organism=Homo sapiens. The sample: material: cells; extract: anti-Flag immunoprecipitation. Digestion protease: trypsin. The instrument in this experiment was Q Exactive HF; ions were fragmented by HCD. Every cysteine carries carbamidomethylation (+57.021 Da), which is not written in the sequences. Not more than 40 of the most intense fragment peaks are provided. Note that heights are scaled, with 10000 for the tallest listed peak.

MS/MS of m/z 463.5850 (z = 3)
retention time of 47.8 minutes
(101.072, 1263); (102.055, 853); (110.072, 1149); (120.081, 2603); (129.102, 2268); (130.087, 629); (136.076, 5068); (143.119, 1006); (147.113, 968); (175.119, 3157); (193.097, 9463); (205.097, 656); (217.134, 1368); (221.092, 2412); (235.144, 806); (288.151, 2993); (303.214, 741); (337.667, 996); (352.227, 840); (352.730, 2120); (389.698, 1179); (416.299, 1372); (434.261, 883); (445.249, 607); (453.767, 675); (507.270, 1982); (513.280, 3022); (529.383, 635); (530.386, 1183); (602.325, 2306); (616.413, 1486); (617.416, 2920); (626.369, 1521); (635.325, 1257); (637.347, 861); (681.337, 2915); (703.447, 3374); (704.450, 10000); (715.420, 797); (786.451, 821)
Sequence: RVQELQQGAFGR
Estimated confidence: 0.90
Other candidates: none
Modifications: none; Elemental formula: C59H97N21O18; Backbone bonds with an ion: 5 of 11; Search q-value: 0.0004; Protein: ATP-dependent RNA helicase DDX54 (DDX54, Q8TDD1); Taxon: Homo sapiens; Precursor neutral mass: 1387.733 Da
Assignments: [(175.119, "y1"), (513.280, "b4"), (120.081, "b2-NH3(2+)"), (507.270, "y5"), (626.369, "b5"), (101.072, "imm. Q"), (635.325, "y6"), (102.055, "imm. E")]